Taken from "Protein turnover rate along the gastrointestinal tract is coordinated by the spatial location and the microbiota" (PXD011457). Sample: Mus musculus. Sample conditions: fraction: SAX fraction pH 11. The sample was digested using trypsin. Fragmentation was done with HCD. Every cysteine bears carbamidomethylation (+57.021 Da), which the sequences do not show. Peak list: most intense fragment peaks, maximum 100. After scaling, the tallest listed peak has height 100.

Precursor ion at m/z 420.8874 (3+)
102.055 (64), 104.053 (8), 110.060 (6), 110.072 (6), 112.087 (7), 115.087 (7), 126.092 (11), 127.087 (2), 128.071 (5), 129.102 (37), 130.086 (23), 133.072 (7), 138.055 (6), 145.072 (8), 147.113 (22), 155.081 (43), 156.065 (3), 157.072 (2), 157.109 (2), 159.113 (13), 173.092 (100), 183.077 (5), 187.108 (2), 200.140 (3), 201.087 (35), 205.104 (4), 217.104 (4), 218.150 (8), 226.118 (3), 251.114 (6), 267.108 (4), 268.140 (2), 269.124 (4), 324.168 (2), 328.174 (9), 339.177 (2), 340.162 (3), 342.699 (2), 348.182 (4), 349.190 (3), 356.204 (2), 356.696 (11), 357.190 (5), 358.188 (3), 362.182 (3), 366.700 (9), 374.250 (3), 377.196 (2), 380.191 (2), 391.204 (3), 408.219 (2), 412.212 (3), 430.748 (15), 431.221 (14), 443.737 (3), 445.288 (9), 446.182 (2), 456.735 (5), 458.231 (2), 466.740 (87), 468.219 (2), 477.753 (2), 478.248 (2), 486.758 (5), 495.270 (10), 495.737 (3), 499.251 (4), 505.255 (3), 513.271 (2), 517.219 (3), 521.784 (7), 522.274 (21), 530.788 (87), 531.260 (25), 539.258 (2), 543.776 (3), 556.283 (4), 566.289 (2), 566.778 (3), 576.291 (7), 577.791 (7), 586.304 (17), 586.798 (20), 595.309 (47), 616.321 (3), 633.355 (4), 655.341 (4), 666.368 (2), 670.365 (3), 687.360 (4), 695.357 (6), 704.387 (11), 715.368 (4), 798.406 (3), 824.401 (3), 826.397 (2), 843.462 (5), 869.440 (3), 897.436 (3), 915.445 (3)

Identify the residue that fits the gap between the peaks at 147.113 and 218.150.
Taking the difference yields 71.037, in agreement with alanine (A), residue mass 71.037.

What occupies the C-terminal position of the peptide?
K (lysine).

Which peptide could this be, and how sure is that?
AEAERAQRMAK 0.99

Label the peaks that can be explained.
173.092 a2
530.788 y9^2
102.055 imm E
595.309 y10^2
129.102 y1-18
201.087 b2
130.086 y1-17
147.113 y1
522.274 y9-17^2
586.798 y10-17^2
586.304 y10-18^2
430.748 y7^2
704.387 y6
495.270 y8^2
104.053 imm M
218.150 y2
112.087 imm R-17
521.784 y9-18^2
183.077 b2-18
357.190 int AER
843.462 y7-17
456.735 b8^2
486.758 y8-17^2
687.360 y6-17
633.355 y5
200.140 y2-18
349.190 y3
616.321 y5-17
339.177 int AER-18
539.258 b5-18
356.204 int RAQ

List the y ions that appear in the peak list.
y1, y2, y3, y5, y6, y7, y8, y9 and y10.

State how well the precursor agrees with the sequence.
Theoretical m/z 420.8874; mass error -0.1 ppm.

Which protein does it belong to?
Src substrate cortactin (Cttn, Q60598), residues 369 to 379.